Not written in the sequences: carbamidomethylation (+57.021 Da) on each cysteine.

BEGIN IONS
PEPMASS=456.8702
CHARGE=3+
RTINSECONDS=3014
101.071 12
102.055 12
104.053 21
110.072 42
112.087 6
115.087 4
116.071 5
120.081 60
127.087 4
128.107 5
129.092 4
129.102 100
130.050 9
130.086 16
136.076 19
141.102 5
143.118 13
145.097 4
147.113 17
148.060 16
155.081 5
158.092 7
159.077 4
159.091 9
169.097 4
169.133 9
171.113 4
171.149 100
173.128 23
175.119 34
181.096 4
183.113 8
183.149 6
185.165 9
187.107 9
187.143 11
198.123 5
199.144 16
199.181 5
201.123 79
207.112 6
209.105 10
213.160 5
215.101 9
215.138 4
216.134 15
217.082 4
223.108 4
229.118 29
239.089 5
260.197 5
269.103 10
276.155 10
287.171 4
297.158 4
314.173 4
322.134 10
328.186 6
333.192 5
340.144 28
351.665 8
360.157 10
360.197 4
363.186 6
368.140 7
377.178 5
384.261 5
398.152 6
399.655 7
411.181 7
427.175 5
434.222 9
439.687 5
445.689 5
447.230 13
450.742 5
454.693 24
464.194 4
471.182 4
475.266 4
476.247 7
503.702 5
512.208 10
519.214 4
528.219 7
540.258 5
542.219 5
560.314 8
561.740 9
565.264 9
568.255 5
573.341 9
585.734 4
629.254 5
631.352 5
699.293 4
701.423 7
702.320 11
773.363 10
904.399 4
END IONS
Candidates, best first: no confident match

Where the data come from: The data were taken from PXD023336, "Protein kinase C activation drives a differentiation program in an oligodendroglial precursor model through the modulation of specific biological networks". Material from Homo sapiens was analysed. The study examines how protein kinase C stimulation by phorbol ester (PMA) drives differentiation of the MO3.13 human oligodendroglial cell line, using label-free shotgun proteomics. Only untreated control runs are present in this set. The sample: strain: MO3.13 oligodendroglial cell line; material: cells; treatment: untreated control; medium: DMEM high glucose with 10% FBS. Protein cleavage by trypsin. Spectra were recorded on Q Exactive using HCD fragmentation.